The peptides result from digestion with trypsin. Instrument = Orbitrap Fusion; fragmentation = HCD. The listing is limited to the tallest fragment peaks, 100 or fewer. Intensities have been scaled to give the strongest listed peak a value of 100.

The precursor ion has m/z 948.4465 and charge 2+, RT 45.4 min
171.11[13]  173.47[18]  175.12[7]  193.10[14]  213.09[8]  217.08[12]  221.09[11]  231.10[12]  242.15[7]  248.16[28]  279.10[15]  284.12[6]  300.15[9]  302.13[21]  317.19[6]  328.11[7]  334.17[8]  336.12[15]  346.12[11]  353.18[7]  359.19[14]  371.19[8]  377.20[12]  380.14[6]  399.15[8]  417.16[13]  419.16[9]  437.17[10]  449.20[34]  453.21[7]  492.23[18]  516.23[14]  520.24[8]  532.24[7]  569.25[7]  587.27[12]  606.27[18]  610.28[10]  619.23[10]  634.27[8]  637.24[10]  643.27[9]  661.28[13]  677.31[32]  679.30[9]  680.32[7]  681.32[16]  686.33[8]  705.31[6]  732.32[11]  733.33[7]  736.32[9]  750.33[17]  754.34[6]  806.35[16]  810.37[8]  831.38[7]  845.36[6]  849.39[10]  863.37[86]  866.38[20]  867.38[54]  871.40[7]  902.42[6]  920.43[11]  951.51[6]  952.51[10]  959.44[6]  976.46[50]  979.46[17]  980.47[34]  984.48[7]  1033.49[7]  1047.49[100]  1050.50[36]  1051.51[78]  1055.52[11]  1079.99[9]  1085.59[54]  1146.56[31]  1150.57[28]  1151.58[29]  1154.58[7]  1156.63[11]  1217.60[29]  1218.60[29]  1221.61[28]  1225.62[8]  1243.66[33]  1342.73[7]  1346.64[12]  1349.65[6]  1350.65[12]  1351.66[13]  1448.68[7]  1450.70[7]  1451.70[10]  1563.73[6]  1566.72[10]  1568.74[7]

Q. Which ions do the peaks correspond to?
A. 248.16 is y2+ +TK; 377.20 is y3+ +E; 492.23 is y4+ +D; 606.27 is y5+ +N; 677.31 is y6+ +A; 806.35 is y7+ +E; 863.37 is y8+ +G; 976.46 is y9+ +L; 1047.49 is y10+ +A; 1146.56 is y11+ +V; 1217.60 is y12+ +A; 1346.64 is y13+ +E; 171.11 is b2+ +LG; 334.17 is b3+ +Y; 449.20 is b4+ +D; 679.30 is b6+ +TE; 750.33 is b7+ +A; 849.39 is b8+ +V; 920.43 is b9+ +A; 359.19 is y3-H2O+; 845.36 is y8-H2O+; 532.24 is b5-H2O+; 661.28 is b6-H2O+; 732.32 is b7-H2O+; 831.38 is b8-H2O+; 902.42 is b9-H2O+; 242.15 is AVA internal; 284.12 is TEA-H2O internal; 300.15 is EAV internal; 302.13 is TEA internal; 328.11 is DTE-H2O internal; 336.12 is GYD internal; 346.12 is DTE internal; 371.19 is EAVA internal; 380.14 is YDT internal; 417.16 is DTEA internal; 437.17 is GYDT internal; 1218.60 is y12+ isotope

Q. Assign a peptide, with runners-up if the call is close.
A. LGYDTEAVALGEANDETK
Estimated confidence: 99%
Also possible: none